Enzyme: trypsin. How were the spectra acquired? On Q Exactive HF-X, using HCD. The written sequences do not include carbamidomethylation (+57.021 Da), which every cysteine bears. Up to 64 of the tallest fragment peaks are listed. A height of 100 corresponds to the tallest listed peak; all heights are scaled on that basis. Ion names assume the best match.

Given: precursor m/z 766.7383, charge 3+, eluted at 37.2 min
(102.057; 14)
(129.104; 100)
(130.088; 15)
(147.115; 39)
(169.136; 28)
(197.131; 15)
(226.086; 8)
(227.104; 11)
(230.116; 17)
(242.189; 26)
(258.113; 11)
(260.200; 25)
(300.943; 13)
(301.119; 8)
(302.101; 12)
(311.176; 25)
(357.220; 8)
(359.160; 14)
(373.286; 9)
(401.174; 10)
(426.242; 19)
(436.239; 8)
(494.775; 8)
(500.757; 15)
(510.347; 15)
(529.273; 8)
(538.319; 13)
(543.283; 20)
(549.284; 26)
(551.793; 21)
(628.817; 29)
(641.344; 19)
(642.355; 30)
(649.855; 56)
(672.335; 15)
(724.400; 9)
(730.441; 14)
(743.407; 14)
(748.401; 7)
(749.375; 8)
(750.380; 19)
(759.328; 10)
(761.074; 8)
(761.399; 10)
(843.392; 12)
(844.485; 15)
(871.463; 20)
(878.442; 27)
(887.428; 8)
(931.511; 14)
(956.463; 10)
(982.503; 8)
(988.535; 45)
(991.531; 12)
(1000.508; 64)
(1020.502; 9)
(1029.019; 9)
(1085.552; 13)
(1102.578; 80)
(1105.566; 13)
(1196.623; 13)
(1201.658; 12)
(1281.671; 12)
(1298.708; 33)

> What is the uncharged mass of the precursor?
Computed: 2297.193 Da. Method: (m/z − 1.00728) × 3.

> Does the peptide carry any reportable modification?
No reportable modification.

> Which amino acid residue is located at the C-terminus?
Residue: lysine (K).

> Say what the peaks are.
102.057 (immonium E), 129.104 (y1-H2O), 130.088 (y1-NH3), 147.115 (y1), 169.136 (PV-CO internal), 197.131 (PV internal), 227.104 (EP internal), 230.116 (TQ internal), 242.189 (b2), 258.113 (QE internal), 260.200 (y2), 302.101 (DGE internal), 311.176 (PVN internal), 357.220 (b3), 359.160 (TQE internal), 373.286 (y3), 401.174 (DGEV internal), 436.239 (b8^2), 494.775 (y9^2), 500.757 (b9^2), 510.347 (y4), 543.283 (b5), 549.284 (b10^2), 551.793 (y10^2), 641.344 (y12-NH3^2), 642.355 (b6), 649.855 (y12^2), 730.441 (y6), 743.407 (b7), 844.485 (y7), 871.463 (b8), 931.511 (y8), 982.503 (b9-H2O), 988.535 (y9), 1000.508 (b9), 1020.502 (y19-NH3^2), 1029.019 (y19^2), 1085.552 (y10-NH3), 1102.578 (y10), 1196.623 (b11), 1201.658 (y11), 1281.671 (y12-NH3), 1298.708 (y12)

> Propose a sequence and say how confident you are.
LKDGEVTQEPVNGSNGYHIIK
Conf.: 0.99

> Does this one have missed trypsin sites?
1, C-terminal to K2.

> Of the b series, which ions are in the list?
b2, b3, b5, b6, b7, b8, b9, b10 and b11.

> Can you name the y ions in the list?
y1, y2, y3, y4, y6, y7, y8, y9, y10, y11, y12 and y19.

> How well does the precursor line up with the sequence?
Calculated m/z 766.7290 implies an error of +12.1 ppm.